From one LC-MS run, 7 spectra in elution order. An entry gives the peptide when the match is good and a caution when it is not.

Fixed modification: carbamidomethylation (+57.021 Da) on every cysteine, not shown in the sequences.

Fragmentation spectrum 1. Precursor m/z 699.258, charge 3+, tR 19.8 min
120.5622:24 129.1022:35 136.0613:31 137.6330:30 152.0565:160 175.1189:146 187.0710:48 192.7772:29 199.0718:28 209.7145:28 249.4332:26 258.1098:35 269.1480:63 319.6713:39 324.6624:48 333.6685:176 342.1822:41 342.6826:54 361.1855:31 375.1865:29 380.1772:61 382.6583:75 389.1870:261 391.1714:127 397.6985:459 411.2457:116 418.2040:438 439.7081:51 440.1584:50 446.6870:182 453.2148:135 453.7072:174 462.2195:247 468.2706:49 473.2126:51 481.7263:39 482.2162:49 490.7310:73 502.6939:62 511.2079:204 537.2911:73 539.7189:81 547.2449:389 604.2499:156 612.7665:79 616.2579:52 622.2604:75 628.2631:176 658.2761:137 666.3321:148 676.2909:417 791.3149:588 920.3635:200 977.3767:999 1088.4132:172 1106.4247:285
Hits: {"RKGS(ph)GS(ph)EQEGEDEEGGER": "99%"}
Mods: phosphorylation on S4 and phosphorylation on S6
Molecular formula: C73H120N26O42P2
Share of listed intensity explained: 57%
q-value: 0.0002
Precursor neutral mass: 2094.752 Da
Fragment annotation: 175.1189 [y1] | 361.1855 [y3] | 418.2040 [y4] | 547.2449 [y5] | 676.2909 [y6] | 791.3149 [y7] | 920.3635 [y8] | 977.3767 [y9] | 1106.4247 [y10] | 658.2761 [y6-H2O] | 1088.4132 [y10-H2O] | 411.2457 [b4-H3PO4] | 468.2706 [b5-H3PO4] | 382.6583 [b7-H3PO4(2+)] | 446.6870 [b8-H3PO4(2+)] | 511.2079 [b9-H3PO4(2+)] | 539.7189 [b10-H3PO4(2+)] | 187.0710 [EG internal] | 258.1098 [EQ internal]

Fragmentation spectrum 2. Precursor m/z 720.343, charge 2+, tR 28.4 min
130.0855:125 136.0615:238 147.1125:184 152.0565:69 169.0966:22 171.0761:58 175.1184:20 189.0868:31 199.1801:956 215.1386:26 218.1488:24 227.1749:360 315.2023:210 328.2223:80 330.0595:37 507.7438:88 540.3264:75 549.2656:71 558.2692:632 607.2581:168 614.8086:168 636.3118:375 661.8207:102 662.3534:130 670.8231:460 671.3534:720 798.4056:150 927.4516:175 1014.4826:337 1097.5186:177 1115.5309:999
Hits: {"LITSEEERS(ph)PAK": "98%"}
Mods: phosphorylation on S9
Molecular formula: C57H99N16O25P
Share of listed intensity explained: 77%
Precursor neutral mass: 1438.671 Da
Fragment annotation: 147.1125 [y1] | 218.1488 [y2] | 315.2023 [y3] | 607.2581 [y10(2+)] | 227.1749 [b2] | 328.2223 [b3] | 130.0855 [y1-NH3] | 540.3264 [y5-H3PO4] | 798.4056 [y7-H3PO4] | 927.4516 [y8-H3PO4] | 1014.4826 [y9-H3PO4] | 507.7438 [y9-H3PO4(2+)] | 1115.5309 [y10-H3PO4] | 558.2692 [y10-H3PO4(2+)] | 614.8086 [y11-H3PO4(2+)] | 199.1801 [a2] | 671.3534 [parent-H3PO4(2+)] | 169.0966 [PA internal] | 171.0761 [TS-H2O internal] | 189.0868 [TS internal] | 215.1386 [IT internal]

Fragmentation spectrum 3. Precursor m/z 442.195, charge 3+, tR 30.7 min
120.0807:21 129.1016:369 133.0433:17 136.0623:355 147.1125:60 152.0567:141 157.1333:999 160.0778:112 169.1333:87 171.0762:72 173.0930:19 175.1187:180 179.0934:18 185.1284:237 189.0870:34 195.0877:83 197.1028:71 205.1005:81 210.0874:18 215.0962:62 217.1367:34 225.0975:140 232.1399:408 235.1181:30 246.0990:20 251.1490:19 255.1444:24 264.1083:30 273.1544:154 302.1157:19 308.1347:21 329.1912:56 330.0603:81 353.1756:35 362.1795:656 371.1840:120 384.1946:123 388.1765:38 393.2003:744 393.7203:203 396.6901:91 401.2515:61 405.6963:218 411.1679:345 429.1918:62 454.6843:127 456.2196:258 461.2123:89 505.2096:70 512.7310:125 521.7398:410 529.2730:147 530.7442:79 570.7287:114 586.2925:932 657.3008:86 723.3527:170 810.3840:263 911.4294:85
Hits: {"ALMTSHGS(ph)VEGR": "99%"}
Mods: phosphorylation on S8
Molecular formula: C50H86N17O21PS
Share of listed intensity explained: 62%
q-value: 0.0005
Precursor neutral mass: 1323.563 Da
Fragment annotation: 175.1187 [y1] | 232.1399 [y2] | 411.1679 [y7(2+)] | 454.6843 [y8(2+)] | 505.2096 [y9(2+)] | 570.7287 [y10(2+)] | 185.1284 [b2] | 529.2730 [y5-H3PO4] | 586.2925 [y6-H3PO4] | 723.3527 [y7-H3PO4] | 362.1795 [y7-H3PO4(2+)] | 810.3840 [y8-H3PO4] | 405.6963 [y8-H3PO4(2+)] | 911.4294 [y9-H3PO4] | 456.2196 [y9-H3PO4(2+)] | 521.7398 [y10-H3PO4(2+)] | 157.1333 [a2] | 171.0762 [TS-H2O internal] | 189.0870 [TS internal] | 195.0877 [HG internal] | 197.1028 [SH-CO internal] | 225.0975 [SH internal]

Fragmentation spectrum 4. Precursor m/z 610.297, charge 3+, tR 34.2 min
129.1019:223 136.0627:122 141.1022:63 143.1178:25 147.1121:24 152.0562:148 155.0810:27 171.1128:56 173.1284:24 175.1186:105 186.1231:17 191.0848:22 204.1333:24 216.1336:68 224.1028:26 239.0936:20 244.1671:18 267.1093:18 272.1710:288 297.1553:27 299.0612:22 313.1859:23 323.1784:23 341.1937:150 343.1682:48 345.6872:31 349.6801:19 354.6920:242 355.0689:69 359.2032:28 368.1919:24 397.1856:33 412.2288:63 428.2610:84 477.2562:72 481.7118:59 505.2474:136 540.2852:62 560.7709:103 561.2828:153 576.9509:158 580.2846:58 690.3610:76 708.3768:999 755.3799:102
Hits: {"MSKPGS(ph)PGSVIPAQAHGK": "45%", "MSKPGSPGS(ph)VIPAQAHGK": "35%", "MS(ph)KPGSPGSVIPAQAHGK": "10%"}
These differ only in where the modification sits.
Precursor neutral mass: 1827.869 Da
Fragment annotation under the best match: 147.1121 [y1] | 204.1333 [y2] | 341.1937 [y3] | 412.2288 [y4] | 540.2852 [y5] | 708.3768 [y7] | 354.6920 [y7(2+)] | 129.1019 [y1-H2O] | 186.1231 [y2-H2O] | 191.0848 [a2] | 297.1553 [PAQ internal] | 313.1859 [SKP internal] | 368.1919 [PAQA internal] | 505.2474 [PAQAH internal]

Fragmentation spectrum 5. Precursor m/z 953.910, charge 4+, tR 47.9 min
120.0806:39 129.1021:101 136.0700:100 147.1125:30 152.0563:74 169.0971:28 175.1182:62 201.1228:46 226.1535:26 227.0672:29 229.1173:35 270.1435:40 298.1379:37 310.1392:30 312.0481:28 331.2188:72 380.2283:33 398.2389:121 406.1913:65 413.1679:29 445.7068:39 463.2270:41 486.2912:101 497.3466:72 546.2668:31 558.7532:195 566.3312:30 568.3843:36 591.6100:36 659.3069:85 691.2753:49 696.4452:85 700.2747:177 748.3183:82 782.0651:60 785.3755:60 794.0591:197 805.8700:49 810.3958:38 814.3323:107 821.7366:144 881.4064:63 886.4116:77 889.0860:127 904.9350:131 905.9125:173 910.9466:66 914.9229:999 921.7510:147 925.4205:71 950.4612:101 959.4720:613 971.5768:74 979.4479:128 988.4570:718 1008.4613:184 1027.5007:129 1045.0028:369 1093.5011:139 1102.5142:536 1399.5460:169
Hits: {"KAALLAQY(ph)ADVTDEEDEADEKDDSGATTM(ox)NIGSDK": "50%"}
Precursor neutral mass: 3811.611 Da
Fragment annotation: 147.1125 [y1] | 406.1913 [y4] | 881.4064 [y8] | 497.3466 [b5] | 568.3843 [b6] | 696.4452 [b7] | 785.3755 [b14(2+)] | 129.1021 [y1-H2O] | 1093.5011 [y11-NH3]

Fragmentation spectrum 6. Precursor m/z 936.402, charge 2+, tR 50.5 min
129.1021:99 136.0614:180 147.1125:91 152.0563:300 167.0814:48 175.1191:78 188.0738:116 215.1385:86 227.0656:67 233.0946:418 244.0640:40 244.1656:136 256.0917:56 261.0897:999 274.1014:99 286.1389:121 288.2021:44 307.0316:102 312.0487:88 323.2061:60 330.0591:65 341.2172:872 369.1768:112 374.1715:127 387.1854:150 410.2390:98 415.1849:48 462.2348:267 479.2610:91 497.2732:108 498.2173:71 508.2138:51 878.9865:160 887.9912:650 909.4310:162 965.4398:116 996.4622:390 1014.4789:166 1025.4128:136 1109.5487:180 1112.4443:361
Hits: {"MEIGDTLSTAEESS(ph)PPK": "98%"}
Mods: phosphorylation on S14
Molecular formula: C74H123N18O34PS
Share of listed intensity explained: 56%
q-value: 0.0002
Precursor neutral mass: 1870.789 Da
Fragment annotation: 147.1125 [y1] | 244.1656 [y2] | 341.2172 [y3] | 508.2138 [y4] | 1025.4128 [y9] | 1112.4443 [y10] | 261.0897 [b2] | 374.1715 [b3] | 129.1021 [y1-H2O] | 323.2061 [y3-H2O] | 410.2390 [y4-H3PO4] | 497.2732 [y5-H3PO4] | 1014.4789 [y10-H3PO4] | 233.0946 [a2] | 215.1385 [TL internal] | 256.0917 [GDT-H2O internal] | 274.1014 [GDT internal] | 286.1389 [IGD internal] | 387.1854 [IGDT internal]

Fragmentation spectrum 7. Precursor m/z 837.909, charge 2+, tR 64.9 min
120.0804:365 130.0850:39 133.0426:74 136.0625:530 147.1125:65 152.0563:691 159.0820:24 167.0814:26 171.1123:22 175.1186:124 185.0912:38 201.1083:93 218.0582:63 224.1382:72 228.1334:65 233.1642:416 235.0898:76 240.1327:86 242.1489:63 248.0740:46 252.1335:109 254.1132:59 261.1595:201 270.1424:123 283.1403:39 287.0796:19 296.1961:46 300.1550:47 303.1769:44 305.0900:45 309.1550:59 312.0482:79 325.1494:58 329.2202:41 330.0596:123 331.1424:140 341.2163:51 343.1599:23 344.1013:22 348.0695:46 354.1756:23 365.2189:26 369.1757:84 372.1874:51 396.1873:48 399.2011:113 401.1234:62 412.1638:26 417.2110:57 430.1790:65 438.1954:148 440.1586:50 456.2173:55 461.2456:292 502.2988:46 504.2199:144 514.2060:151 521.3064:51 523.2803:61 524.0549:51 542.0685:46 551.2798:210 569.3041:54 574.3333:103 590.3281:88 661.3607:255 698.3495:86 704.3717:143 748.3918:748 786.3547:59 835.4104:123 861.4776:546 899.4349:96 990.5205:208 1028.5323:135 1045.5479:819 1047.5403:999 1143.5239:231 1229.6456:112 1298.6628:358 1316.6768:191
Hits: {"LFSS(ph)LGELSSISAQR": "70%", "LFS(ph)SLGELSSISAQR": "30%"}
These differ only in where the modification sits.
Precursor neutral mass: 1673.803 Da
Fragment annotation under the best match: 175.1186 [y1] | 303.1769 [y2] | 461.2456 [y4] | 574.3333 [y5] | 661.3607 [y6] | 748.3918 [y7] | 861.4776 [y8] | 990.5205 [y9] | 1047.5403 [y10] | 261.1595 [b2] | 1229.6456 [y12-H3PO4] | 1316.6768 [y13-H3PO4] | 417.2110 [b4-H3PO4] | 233.1642 [a2] | 171.1123 [LG internal] | 300.1550 [LGE internal] | 120.0804 [immonium F]

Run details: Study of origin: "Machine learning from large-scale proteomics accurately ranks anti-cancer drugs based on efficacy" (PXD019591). The sample material stems from Homo sapiens. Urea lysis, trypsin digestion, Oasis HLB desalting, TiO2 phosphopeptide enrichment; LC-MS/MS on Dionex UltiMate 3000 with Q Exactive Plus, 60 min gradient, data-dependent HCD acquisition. Enzyme used for proteolysis: trypsin. Measurements were performed with Q Exactive Plus as the instrument.